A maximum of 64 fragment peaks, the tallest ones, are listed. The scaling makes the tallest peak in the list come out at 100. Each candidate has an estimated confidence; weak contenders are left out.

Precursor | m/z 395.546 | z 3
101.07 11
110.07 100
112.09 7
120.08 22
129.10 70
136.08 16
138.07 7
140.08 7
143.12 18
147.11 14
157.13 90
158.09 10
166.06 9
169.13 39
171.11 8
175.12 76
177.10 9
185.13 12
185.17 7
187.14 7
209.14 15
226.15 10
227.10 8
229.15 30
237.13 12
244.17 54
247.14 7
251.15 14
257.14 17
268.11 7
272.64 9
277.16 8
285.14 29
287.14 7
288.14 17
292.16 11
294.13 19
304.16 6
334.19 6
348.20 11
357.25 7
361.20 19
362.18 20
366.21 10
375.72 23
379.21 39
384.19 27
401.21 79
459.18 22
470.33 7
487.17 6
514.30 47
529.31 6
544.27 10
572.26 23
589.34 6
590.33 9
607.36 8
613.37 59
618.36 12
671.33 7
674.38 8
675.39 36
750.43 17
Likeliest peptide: (+43.01)-LMFHVIPER, very likely, 85% or another sequence or form, long shot, 15%
PTMs: carbamylation on the N-terminus
Formula: C54H85N15O13S
Monoisotopic mass: 1183.6172 Da
Intensity explained: 51%
Bonds covered: 7 of 8
Order not fixed by the main ion series: L1-M2
Peak assignments:
110.07  immonium H
112.09  immonium R-NH3
120.08  immonium F
129.10  a1
158.09  y1-NH3
175.12  y1
209.14  internal HV-CO
227.10  internal PE
237.13  internal HV
257.14  internal FH-CO
285.14  internal FH
287.14  y2-NH3
288.14  b2
304.16  y2
375.72  y6^2
384.19  y3-NH3
401.21  y3
514.30  y4
544.27  a4
572.26  b4
613.37  y5
671.33  b5
750.43  y6

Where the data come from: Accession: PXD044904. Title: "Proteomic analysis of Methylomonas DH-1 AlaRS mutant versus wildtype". Sample source (organism): Methylomonas sp. Sample details: strain: DH-1; material: cells; medium: nitrate mineral salts medium with 20% methane. Protease: trypsin. Acquisition details: instrument Q Exactive Plus, fragmentation HCD.